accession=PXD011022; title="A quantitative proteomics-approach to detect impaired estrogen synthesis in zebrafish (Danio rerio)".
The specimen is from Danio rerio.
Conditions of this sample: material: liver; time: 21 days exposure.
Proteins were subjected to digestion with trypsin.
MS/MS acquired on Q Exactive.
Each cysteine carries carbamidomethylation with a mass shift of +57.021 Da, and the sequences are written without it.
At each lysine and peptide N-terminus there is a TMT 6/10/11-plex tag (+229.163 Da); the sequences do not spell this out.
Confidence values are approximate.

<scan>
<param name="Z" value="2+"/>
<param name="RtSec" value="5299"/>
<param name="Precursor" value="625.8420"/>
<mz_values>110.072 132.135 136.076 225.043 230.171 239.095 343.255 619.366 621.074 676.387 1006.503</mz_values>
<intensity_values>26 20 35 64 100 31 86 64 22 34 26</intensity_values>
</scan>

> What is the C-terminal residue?
Leucine or isoleucine, symbol L/I.

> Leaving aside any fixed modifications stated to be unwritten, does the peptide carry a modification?
None to report.

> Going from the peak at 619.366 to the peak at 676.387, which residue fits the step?
The separation is 57.021, consistent with glycine (G) at residue mass 57.021.

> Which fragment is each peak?
b1 +I at 343.255; b3 +FE at 619.366; b4 +G at 676.387; b7 +TND at 1006.503; tag ion at 230.171

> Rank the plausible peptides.
IFEGTNDIL
Conf.: high, 99%
Other contenders: none close

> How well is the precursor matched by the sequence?
The theoretical m/z is 625.8451, which gives an error of -5.0 ppm.